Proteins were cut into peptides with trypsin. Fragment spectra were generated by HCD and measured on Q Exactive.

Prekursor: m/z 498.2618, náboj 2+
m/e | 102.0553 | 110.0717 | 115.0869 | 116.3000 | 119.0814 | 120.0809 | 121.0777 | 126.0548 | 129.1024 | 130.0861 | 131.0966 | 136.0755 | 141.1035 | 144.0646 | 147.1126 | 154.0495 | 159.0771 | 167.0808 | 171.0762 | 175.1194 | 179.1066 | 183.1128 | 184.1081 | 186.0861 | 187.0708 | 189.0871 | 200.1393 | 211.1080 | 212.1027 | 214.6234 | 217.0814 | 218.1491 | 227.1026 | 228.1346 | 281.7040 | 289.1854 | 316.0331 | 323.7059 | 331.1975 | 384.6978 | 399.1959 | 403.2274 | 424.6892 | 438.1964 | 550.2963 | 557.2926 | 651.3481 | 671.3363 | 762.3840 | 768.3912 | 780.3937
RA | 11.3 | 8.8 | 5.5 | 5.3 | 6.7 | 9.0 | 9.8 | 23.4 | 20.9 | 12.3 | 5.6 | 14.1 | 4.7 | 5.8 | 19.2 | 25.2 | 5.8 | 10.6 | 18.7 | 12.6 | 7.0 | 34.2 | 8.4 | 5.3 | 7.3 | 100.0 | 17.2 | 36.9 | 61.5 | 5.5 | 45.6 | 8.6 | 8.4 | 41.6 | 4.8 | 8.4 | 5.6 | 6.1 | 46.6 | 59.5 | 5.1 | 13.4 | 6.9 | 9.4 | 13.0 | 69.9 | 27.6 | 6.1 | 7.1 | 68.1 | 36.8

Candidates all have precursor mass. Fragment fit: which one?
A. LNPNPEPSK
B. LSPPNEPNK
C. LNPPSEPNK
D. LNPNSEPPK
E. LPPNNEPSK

LNPNPEPSK, listed as A.

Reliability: confident, 99%
Marked peaks: 147.1126: y1 +K | 331.1975: y3 +PS | 557.2926: y5 +PE | 671.3363: y6 +N | 768.3912: y7 +P | 384.6978: y7++ | 228.1346: b2 +LN | 762.3840: b7 | 129.1024: y1-H2O | 130.0861: y1-NH3 | 211.1080: b2-NH3 | 200.1393: a2 | 438.1964: internal-PNPE | 102.0553: immonium E
Probably co-isolated: SEETFNAAK, charge 2, m/z 498.74; its peaks: 217.0814: b2 | 218.1491: y2 | 289.1854: y3 | 403.2274: y4 | 550.2963: y5 | 651.3481: y6 | 780.3937: y7